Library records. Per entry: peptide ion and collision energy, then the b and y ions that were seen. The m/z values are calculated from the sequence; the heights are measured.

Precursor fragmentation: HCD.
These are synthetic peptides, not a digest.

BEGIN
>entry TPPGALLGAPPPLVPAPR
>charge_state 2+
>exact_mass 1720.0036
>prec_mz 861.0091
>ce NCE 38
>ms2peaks
1522.910 ... 223 = y16
1425.858 ... 65 = y15
1368.836 ... 24 = y14
1297.799 ... 120 = y13
1184.715 ... 276 = y12
1071.631 ... 526 = y11
1014.609 ... 120 = y10
943.572 ... 999 = y9
846.520 ... 112 = y8
810.485 ... 71 = y17++
778.446 ... 27 = b9
749.467 ... 56 = y7
650.387 ... 33 = b7
649.403 ... 74 = y13++
539.330 ... 37 = y5
537.303 ... 44 = b6
472.290 ... 10 = y9++
440.262 ... 249 = y4
424.219 ... 52 = b5
353.182 ... 25 = b4
296.160 ... 25 = b3
272.172 ... 49 = y2
199.108 ... 216 = b2
175.119 ... 82 = y1
END

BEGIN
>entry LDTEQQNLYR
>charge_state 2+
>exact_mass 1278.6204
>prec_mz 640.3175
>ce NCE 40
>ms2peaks
1166.544 ... 196 = y9
1051.517 ... 214 = y8
950.469 ... 179 = y7
821.426 ... 331 = y6
693.368 ... 319 = y5
565.309 ... 235 = y4
459.209 ... 49 = b4
451.266 ... 108 = y3
338.182 ... 373 = y2
229.118 ... 344 = b2
175.119 ... 999 = y1
END

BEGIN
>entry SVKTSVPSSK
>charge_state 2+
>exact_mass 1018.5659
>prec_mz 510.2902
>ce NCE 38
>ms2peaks
833.473 ... 184 = y8
705.378 ... 370 = y7
604.330 ... 142 = y6
602.351 ... 35 = b6
517.298 ... 73 = y5
503.282 ... 27 = b5
418.230 ... 999 = y4
417.240 ... 101 = y8++
416.250 ... 109 = b4
321.177 ... 108 = y3
315.203 ... 16 = b3
259.153 ... 8 = y5++
234.145 ... 192 = y2
187.108 ... 82 = b2
147.113 ... 158 = y1
END